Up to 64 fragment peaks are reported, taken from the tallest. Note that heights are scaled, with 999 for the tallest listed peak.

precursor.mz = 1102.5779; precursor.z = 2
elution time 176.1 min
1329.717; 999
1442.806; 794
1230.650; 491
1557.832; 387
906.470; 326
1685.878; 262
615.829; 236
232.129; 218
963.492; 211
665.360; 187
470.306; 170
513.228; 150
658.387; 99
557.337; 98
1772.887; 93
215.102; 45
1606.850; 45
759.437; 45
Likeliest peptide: RVTLSTTM(+15.99)GPGLVIDQSSLNV
Conf.: 0.99
Modified residues: oxidation on M8 | Chemical formula: C93H162N26O33S | Monoisotopic mass: 2203.1518 Da | Share of listed intensity explained: 96% | Backbone bonds with an ion: 13 of 20 | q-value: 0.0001 | Protein match: Large ribosomal subunit protein uL1 (rplA, Q88QP4) | Position in protein: 211-231 | Taxon: Pseudomonas putida | Measured neutral mass: 2203.141 Da
Annotation:
y2: 232.129
b4: 470.306
b5: 557.337
b6: 658.387
b7: 759.437
b8: 906.470
b9: 963.492
b12: 1230.650
b12++: 615.829
b13: 1329.717
b13++: 665.360
b14: 1442.806
b15: 1557.832
b16: 1685.878
b17: 1772.887
y2-NH3: 215.102

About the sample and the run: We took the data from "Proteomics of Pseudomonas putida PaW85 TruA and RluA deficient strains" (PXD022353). The sample comes from Pseudomonas putida KT2440. Conditions of this sample: strain: PaW85 (KT2440 isogenic); material: whole cells; genotype: truA deletion; medium: M9 glucose + casamino acids; time: mid-log phase. Digested with trypsin. The measurements were made on LTQ Orbitrap XL.